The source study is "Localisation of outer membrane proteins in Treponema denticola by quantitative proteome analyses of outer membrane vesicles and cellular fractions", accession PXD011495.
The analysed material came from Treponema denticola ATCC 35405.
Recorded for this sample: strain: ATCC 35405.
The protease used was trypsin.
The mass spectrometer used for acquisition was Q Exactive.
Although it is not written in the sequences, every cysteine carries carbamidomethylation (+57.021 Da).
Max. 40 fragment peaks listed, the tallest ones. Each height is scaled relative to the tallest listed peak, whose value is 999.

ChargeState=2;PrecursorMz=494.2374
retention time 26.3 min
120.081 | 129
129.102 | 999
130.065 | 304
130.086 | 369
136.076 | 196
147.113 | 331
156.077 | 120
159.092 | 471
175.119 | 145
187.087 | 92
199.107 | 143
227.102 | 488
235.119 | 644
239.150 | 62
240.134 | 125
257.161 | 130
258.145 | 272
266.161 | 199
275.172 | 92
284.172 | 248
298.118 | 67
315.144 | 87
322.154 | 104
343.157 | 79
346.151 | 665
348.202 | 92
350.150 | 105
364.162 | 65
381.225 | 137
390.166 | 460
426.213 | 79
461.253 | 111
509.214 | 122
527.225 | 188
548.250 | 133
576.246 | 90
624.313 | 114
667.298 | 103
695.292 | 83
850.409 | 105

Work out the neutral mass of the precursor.
Computed: 986.460 Da. Method: (m/z − 1.00728) × 2.

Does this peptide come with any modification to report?
Nope.

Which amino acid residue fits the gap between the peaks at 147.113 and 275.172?
They sit 128.059 apart, and that matches glutamine (Q) (residue mass 128.059).

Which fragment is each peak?
y1 at 147.11, y2 at 275.17, y3 at 461.25, y4 at 624.31, y6 at 850.41, b2 at 235.12, b3 at 364.16, b4 at 527.23, y1-H2O at 129.10, y1-NH3 at 130.09, y2-H2O at 257.16, y2-NH3 at 258.15, b3-H2O at 346.15, b4-H2O at 509.21, b5-H2O at 695.29, internal PE-CO at 199.11, internal PE at 227.10, internal WQ at 315.14, internal YW-CO at 322.15, internal YW at 350.15, internal PEY at 390.17, internal PEYW at 576.25, immonium Y at 136.08, immonium W at 159.09

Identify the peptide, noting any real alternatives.
HPEYWQK
Assignment confidence: near certain

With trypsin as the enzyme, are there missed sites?
Missed sites: 0.

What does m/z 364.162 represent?
Assignment for m/z 364.162: b3, i.e. the first 3 residues (HPE), charge 1+.

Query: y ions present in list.
y1, y2, y3, y4 and y6.